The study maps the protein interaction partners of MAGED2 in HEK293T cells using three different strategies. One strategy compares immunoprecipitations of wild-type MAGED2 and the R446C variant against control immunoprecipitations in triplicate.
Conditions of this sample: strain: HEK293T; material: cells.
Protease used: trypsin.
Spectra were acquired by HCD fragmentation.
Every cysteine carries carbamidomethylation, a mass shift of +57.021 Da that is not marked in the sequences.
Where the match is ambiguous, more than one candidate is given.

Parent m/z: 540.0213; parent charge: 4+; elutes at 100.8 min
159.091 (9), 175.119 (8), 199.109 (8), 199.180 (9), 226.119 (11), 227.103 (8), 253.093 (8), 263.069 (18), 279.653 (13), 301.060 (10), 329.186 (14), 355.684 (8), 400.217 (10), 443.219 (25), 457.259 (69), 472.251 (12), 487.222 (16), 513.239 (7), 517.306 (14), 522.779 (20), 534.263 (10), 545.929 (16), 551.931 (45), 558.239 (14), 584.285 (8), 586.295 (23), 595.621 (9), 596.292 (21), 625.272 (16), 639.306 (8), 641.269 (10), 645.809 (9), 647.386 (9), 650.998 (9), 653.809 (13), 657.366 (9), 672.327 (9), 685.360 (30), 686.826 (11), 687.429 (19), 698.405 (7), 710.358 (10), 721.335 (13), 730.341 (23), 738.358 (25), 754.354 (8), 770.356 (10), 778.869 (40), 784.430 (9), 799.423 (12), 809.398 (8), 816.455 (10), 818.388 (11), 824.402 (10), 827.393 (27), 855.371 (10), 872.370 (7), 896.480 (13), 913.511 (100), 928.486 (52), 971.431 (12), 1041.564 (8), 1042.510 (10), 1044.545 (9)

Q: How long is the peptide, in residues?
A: Residues: 19.

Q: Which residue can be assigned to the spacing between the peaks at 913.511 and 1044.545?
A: Here the gap is 131.034, a match for methionine (M) with its residue mass of 131.040.

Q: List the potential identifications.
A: AAVMHDILDM[Oxidation]MPEGIKQNK
Assignment confidence: near certain, 98%

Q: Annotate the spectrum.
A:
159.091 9 unassigned
175.119 8 unassigned
199.109 8 unassigned
199.180 9 unassigned
226.119 11 unassigned
227.103 8 unassigned
253.093 8 unassigned
263.069 18 unassigned
279.653 13 unassigned
301.060 10 unassigned
329.186 14 unassigned
355.684 8 unassigned
400.217 10 y7-17^2
443.219 25 unassigned
457.259 69 y8^2
472.251 12 unassigned
487.222 16 unassigned
513.239 7 unassigned
517.306 14 y4
522.779 20 y9^2
534.263 10 unassigned
545.929 16 unassigned
551.931 45 unassigned
558.239 14 unassigned
584.285 8 unassigned
586.295 23 unassigned
595.621 9 y15^3
596.292 21 y10^2
625.272 16 b6
639.306 8 y16^3
641.269 10 unassigned
645.809 9 unassigned
647.386 9 unassigned
650.998 9 unassigned
653.809 13 y11^2
657.366 9 unassigned
672.327 9 y17^3
685.360 30 unassigned
686.826 11 unassigned
687.429 19 unassigned
698.405 7 unassigned
710.358 10 y12^2
721.335 13 unassigned
730.341 23 unassigned
738.358 25 b7
754.354 8 unassigned
770.356 10 unassigned
778.869 40 unassigned
784.430 9 unassigned
799.423 12 y7-17
809.398 8 unassigned
816.455 10 y7
818.388 11 unassigned
824.402 10 y14^2
827.393 27 unassigned
855.371 10 unassigned
872.370 7 unassigned
896.480 13 y8-17
913.511 100 y8
928.486 52 unassigned
971.431 12 unassigned
1041.564 8 unassigned
1042.510 10 unassigned
1044.545 9 y9

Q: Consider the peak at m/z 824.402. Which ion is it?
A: The signal at m/z 824.402 corresponds to y14^2, namely the last 14 residues (DILDMMPEGIKQNK), charge 2+.

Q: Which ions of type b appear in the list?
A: b6 and b7.

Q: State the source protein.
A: Pre-mRNA-processing-splicing factor 8 (PRPF8, Q6P2Q9), residues 687 to 705.